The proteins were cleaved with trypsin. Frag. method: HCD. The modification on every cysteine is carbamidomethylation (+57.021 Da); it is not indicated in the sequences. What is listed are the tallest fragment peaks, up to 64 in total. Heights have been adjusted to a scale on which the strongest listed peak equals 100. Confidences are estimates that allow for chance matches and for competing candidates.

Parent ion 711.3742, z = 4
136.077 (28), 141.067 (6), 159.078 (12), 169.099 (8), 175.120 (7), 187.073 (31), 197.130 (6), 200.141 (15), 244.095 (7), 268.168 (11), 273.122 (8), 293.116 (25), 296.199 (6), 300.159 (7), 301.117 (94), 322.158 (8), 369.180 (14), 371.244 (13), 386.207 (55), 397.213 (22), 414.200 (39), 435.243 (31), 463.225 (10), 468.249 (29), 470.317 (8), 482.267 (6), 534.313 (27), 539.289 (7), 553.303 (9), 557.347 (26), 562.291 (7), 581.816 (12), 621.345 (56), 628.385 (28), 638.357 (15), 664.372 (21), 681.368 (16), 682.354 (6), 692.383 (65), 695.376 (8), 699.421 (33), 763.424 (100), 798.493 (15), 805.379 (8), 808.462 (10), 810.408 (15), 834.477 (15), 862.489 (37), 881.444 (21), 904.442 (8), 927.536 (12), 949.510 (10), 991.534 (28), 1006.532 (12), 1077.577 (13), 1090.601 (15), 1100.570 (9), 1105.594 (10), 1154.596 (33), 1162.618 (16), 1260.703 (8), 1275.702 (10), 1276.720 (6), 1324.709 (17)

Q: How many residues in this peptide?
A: Its length is 28 residues.

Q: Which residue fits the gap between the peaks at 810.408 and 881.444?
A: The spacing of 71.036 matches alanine (A), whose residue mass is 71.037.

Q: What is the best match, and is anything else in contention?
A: GENIPAVEAPVVADGVGLYEVAASVIM(+15.99)R (prob. 0.99)

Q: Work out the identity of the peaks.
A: 136.077 [immonium Y] | 159.078 [a2] | 169.099 [int. PA] | 175.120 [y1] | 187.073 [b2] | 197.130 [int. PV] | 244.095 [int. EN] | 268.168 [int. PAV] | 273.122 [a3] | 293.116 [int. YE] | 296.199 [int. PVV] | 300.159 [int. AVE] | 301.117 [b3] | 322.158 [y2] | 371.244 [y3-CH4SO] | 386.207 [a4] | 397.213 [int. PAVE] | 414.200 [b4] | 435.243 [y3] | 463.225 [int. GLYE] | 468.249 [int. PAVEA] | 470.317 [y4-CH4SO] | 482.267 [int. PVVAD] | 534.313 [y4] | 539.289 [int. PVVADG] | 557.347 [y5-CH4SO] | 621.345 [y5] | 628.385 [y6-CH4SO] | 681.368 [b7] | 692.383 [y6] | 695.376 [precursor-CH4SO 4+] | 699.421 [y7-CH4SO] | 763.424 [y7] | 798.493 [y8-CH4SO] | 810.408 [b8] | 862.489 [y8] | 881.444 [b9] | 927.536 [y9-CH4SO] | 991.534 [y9] | 1077.577 [b11] | 1090.601 [y10-CH4SO] | 1154.596 [y10] | 1260.703 [y12-CH4SO] | 1324.709 [y12]